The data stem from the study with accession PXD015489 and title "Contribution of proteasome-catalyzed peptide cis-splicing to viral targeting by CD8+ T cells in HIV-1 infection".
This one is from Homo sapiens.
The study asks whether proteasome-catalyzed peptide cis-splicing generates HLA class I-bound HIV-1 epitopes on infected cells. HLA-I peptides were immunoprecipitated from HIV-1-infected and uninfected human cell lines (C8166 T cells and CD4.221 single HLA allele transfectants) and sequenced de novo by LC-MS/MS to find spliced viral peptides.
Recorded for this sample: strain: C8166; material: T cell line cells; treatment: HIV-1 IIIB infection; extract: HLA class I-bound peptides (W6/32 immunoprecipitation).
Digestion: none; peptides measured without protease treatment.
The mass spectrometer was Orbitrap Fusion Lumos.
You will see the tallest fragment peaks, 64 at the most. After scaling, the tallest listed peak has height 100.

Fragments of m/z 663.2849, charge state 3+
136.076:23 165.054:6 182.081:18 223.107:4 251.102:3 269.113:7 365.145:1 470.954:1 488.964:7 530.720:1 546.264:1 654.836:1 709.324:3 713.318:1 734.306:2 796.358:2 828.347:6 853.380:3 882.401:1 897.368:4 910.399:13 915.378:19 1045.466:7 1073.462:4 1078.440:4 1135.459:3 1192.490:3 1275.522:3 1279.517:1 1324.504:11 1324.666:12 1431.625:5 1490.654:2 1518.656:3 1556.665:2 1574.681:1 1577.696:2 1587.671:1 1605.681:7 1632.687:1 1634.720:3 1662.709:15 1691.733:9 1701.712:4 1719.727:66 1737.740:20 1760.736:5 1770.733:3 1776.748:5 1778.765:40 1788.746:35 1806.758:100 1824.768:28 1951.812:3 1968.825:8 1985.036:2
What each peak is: 182.081 (y1), 269.113 (y2), 713.318 (y7), 828.347 (y8), 915.378 (y9), 1078.440 (y10), 1135.459 (y11), 1192.490 (y12), 1279.517 (y13), 1737.740 (y17), 1824.768 (y18), 251.102 (b2), 709.324 (b6), 796.358 (b7), 853.380 (b8), 910.399 (b9), 1073.462 (b10), 1275.522 (b12), 1431.625 (b13), 1518.656 (b14), 1605.681 (b15), 1662.709 (b16), 1719.727 (b17), 1806.758 (b18), 365.145 (y4-H2O), 897.368 (y9-H2O), 530.720 (y10-H2O^2), 1632.687 (y16-H2O), 1587.671 (b15-H2O), 1701.712 (b17-H2O), 1788.746 (b18-H2O), 223.107 (a2), 882.401 (a9), 1045.466 (a10), 1490.654 (a14), 1577.696 (a15), 1634.720 (a16), 1691.733 (a17), 1778.765 (a18), 136.076 (imm Y)
Likeliest peptide: YSSRSQSGGYSDRSSGGSY (near certain)
Modified residues: none
Elemental formula: C80H118N26O34
Monoisotopic mass: 1986.8304 Da
Precursor mass error: +1.3 ppm
Backbone bonds with an ion: 15 of 18
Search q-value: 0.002
Source protein: Cold-inducible RNA-binding protein (CIRBP, Q14011)
Precursor neutral mass: 1986.833 Da